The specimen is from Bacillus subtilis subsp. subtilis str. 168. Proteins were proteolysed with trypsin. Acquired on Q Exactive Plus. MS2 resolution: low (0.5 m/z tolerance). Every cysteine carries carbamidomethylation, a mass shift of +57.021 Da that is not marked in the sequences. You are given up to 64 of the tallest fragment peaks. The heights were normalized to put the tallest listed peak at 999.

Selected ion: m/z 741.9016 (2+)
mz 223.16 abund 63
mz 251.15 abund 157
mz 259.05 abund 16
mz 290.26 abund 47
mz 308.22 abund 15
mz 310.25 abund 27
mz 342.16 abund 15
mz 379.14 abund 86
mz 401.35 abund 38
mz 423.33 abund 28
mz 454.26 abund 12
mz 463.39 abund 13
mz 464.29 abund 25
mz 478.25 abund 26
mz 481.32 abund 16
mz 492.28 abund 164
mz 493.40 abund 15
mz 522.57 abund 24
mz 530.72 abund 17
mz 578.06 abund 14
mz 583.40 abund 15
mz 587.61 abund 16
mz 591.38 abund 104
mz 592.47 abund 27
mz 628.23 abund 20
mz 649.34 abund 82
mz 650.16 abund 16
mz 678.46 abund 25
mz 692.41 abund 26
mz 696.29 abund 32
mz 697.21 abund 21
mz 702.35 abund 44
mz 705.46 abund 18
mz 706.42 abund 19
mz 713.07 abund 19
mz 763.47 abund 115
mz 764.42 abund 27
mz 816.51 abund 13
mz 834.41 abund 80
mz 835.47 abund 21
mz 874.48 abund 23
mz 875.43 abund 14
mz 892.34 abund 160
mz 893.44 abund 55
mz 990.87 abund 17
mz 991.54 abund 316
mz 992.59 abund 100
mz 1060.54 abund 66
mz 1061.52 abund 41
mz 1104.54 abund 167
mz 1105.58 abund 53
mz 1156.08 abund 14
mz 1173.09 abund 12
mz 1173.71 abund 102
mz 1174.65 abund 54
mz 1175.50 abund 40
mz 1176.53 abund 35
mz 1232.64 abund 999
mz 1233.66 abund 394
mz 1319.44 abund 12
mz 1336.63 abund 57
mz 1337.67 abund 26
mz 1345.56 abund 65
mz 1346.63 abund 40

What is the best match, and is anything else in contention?
HIGAIVENPELYK - confident

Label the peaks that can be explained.
310.25 y2, 423.33 y3, 649.34 y5, 763.47 y6, 892.34 y7, 991.54 y8, 1104.54 y9, 1232.64 y11, 251.15 b2, 379.14 b4, 492.28 b5, 591.38 b6, 834.41 b8, 1060.54 b10, 1173.71 b11, 1336.63 b12, 874.48 y7-18, 290.26 b3-18, 702.35 b7-18, 223.16 a2, 464.29 a5, 692.41 a7, 493.40 b5 isotope, 592.47 b6 isotope, 650.16 y5 isotope, 764.42 y6 isotope, 835.47 b8 isotope, 893.44 y7 isotope, 992.59 y8 isotope, 1061.52 b10 isotope, 1105.58 y9 isotope, 1174.65 b11 isotope, 1233.66 y11 isotope, 1337.67 b12 isotope

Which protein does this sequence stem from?
Uncharacterized ABC transporter ATP-binding protein YhcH (yhcH, P54592), residues 78 to 90.

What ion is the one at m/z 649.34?
The peak at m/z 649.34 is assigned to y5, which represents the last 5 residues (PELYK), charge 1+.

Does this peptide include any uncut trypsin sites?
No missed sites.

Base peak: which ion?
You are looking at y11 at m/z 1232.64, which corresponds to the last 11 residues (GAIVENPELYK), charge 1+.